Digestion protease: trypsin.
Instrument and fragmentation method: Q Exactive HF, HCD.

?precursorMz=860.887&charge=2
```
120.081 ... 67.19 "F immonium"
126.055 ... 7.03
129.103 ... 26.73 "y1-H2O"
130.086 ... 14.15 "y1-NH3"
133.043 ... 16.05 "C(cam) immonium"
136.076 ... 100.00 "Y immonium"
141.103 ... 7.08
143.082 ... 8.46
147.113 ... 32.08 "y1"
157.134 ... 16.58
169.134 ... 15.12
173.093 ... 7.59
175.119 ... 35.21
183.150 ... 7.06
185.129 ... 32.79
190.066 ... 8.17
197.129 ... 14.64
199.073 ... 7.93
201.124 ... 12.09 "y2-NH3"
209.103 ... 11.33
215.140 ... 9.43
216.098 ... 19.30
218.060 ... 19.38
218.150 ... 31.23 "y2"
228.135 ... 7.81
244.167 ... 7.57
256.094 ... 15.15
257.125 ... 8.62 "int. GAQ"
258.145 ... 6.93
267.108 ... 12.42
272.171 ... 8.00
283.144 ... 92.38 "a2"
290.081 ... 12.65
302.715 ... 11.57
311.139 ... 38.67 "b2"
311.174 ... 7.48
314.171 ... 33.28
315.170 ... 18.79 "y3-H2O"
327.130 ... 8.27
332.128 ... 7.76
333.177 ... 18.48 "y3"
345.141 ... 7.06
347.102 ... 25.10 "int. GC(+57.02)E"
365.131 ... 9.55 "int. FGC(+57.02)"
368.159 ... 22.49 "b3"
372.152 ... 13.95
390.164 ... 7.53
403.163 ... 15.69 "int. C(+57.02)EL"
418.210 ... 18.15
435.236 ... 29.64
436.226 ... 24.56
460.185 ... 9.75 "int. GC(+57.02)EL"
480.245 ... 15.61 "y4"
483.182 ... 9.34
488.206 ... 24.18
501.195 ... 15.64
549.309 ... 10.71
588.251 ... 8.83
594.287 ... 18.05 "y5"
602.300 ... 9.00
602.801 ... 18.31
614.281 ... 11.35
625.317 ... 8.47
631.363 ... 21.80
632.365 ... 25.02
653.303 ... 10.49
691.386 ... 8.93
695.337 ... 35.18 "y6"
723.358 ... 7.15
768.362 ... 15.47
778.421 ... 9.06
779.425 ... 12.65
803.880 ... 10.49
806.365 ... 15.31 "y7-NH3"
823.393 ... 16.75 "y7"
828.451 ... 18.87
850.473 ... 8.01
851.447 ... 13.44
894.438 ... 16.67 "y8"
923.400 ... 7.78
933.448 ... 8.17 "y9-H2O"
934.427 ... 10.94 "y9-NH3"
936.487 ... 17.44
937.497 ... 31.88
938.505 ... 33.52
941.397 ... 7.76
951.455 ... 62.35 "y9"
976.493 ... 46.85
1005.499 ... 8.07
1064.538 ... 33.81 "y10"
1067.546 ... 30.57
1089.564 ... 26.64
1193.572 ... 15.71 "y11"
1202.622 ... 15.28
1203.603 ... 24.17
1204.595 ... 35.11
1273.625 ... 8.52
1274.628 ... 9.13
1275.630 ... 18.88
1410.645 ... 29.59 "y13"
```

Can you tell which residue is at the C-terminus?
The residue is lysine (K).

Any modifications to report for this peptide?
Yes, as follows: carbamidomethylation on C4.

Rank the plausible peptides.
#1 YFGC(+57.02)ELGAQTNFDAK, 99%

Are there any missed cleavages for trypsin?
Zero.